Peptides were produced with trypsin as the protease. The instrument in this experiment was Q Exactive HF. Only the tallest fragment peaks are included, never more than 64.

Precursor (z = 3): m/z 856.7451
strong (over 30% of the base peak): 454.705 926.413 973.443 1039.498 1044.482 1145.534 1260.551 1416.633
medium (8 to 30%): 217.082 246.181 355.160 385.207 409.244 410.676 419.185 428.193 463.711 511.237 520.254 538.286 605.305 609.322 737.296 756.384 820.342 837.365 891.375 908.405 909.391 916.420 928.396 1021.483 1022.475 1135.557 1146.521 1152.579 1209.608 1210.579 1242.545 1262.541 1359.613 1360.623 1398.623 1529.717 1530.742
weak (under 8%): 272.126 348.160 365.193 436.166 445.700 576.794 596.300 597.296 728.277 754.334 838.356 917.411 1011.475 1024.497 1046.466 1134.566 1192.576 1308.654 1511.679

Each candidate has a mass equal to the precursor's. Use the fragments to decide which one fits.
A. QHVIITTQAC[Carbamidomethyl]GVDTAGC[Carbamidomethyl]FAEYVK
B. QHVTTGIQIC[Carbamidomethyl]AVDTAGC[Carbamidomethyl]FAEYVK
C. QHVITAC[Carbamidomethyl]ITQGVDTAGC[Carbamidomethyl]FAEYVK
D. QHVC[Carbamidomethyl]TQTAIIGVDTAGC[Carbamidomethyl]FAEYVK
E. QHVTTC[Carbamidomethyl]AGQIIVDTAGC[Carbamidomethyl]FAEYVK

Answer: D
b and y ion matches: 18 for A, 15 for B, 18 for C, 25 for D and 16 for E.

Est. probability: 99%
Matched peaks: [(973.443, "y8"), (1039.498, "b9"), (926.413, "b8"), (1260.551, "y11"), (454.705, "b8-H2O++"), (1044.482, "y9"), (1416.633, "y13"), (1145.534, "y10"), (908.405, "b8-H2O"), (909.391, "b8-NH3"), (1152.579, "b10"), (1022.475, "b9-NH3"), (409.244, "y3"), (538.286, "y4"), (520.254, "b9++"), (916.420, "y7"), (1021.483, "b9-H2O"), (1209.608, "b11"), (463.711, "b8++"), (419.185, "b7-H2O++"), (756.384, "y6"), (428.193, "b7++"), (837.365, "b7-H2O"), (1135.557, "b10-NH3"), (609.322, "y5"), (385.207, "int IGVD"), (1242.545, "y11-H2O"), (737.296, "b6-NH3"), (1398.623, "y13-H2O"), (605.305, "b11++"), (246.181, "y2"), (217.082, "int DT"), (1529.717, "y14"), (1360.623, "y12 iso1"), (1359.613, "y12"), (1134.566, "b10-H2O"), (1308.654, "b12"), (838.356, "b7-NH3"), (754.334, "b6"), (1192.576, "b11-NH3"), (365.193, "b3"), (576.794, "b10++"), (596.300, "b11-H2O++"), (272.126, "int GVD"), (436.166, "int AGC[Carbamidomethyl]F")]